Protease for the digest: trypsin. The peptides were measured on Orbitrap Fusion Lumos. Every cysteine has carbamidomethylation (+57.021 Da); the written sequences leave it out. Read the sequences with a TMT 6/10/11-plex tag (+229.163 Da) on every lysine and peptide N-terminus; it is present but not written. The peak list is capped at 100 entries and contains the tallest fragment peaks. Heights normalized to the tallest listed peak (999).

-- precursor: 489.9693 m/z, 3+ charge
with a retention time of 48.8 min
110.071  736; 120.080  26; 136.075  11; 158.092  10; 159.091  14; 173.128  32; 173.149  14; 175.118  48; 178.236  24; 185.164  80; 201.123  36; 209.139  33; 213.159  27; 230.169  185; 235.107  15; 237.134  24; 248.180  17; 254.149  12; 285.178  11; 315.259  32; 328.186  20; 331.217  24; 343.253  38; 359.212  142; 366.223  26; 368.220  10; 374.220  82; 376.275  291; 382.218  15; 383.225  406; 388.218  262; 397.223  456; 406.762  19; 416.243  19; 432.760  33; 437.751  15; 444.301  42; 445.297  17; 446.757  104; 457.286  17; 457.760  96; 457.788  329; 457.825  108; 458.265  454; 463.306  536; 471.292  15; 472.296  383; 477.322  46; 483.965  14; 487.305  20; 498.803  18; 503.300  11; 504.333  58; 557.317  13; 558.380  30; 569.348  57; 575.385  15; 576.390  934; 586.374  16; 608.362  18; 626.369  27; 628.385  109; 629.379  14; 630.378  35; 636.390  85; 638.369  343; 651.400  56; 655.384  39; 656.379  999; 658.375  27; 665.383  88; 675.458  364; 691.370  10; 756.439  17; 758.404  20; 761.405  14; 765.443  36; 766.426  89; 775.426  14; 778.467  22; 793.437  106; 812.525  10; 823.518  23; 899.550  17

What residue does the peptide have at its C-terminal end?
Lysine, K.

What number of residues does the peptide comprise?
Residue count: 9.

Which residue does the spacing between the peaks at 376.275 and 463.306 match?
A residue mass of 87.032, that of serine (S), matches the observed gap of 87.031.

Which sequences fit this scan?
EIPSHVLSK, 0.99

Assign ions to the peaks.
376.275 is y1, 463.306 is y2, 576.390 is y3, 675.458 is y4, 406.762 is y5++, 899.550 is y6, 498.803 is y7++, 359.212 is b1, 472.296 is b2, 569.348 is b3, 656.379 is b4, 793.437 is b5, 397.223 is b5++, 446.757 is b6++, 503.300 is b7++, 445.297 is y2-H2O, 558.380 is y3-H2O, 638.369 is b4-H2O, 775.426 is b5-H2O, 388.218 is b5-H2O++, 437.751 is b6-H2O++, 331.217 is a1, 444.301 is a2, 628.385 is a4, 765.443 is a5, 483.965 is precursor-H2O+++, 173.128 is int(LS-CO), 185.164 is int(VL-CO), 201.123 is int(LS), 209.139 is int(HV-CO), 213.159 is int(VL), 237.134 is int(HV), 110.071 is immonium H, 230.169 is intact tag

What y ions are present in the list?
y1, y2, y3, y4, y5, y6 and y7.

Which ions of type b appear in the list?
b1, b2, b3, b4, b5, b6 and b7.

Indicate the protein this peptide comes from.
Elongin-C (TCEB1, F8V3I9), residues 64 to 72; number of other genes with the same peptide: 1.